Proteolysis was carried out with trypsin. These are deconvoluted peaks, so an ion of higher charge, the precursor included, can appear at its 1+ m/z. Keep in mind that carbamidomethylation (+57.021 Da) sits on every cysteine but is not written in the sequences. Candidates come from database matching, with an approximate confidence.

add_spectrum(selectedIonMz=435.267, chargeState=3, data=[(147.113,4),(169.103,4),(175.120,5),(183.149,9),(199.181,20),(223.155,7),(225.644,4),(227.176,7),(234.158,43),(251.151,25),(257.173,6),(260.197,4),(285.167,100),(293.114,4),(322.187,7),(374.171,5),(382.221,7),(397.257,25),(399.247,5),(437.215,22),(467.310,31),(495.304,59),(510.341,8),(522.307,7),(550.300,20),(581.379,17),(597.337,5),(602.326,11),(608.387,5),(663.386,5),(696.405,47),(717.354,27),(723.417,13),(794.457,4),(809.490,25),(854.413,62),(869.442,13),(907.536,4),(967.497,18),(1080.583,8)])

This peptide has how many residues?
Length: 11 residues.

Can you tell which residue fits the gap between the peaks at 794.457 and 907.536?
Gap of 113.079 observed, consistent with residue mass 113.084 for leucine or isoleucine (L/I).

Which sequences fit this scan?
RQPILDAIHLK
How sure: 99%

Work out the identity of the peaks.
  285.167 b2
  495.304 b4
  696.405 y6
  467.310 a4
  397.257 y3
  809.490 y7
  251.151 int(IH)
  437.215 int(DAIH)
  199.181 int(IL-CO)
  581.379 y5
  723.417 b6
  510.341 y4
  227.176 int(IL)
  382.221 b3
  322.187 int(AIH)
  223.155 int(IH-CO)
  257.173 a2
  608.387 b5
  794.457 b7
  260.197 y2
  147.113 y1
  907.536 b8

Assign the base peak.
What appears at m/z 285.167 is b2, namely the first 2 residues (RQ), charge 1+.

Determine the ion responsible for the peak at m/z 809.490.
What appears at m/z 809.490 is y7, namely the last 7 residues (LDAIHLK), charge 1+.

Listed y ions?
y1, y2, y3, y4, y5, y6 and y7.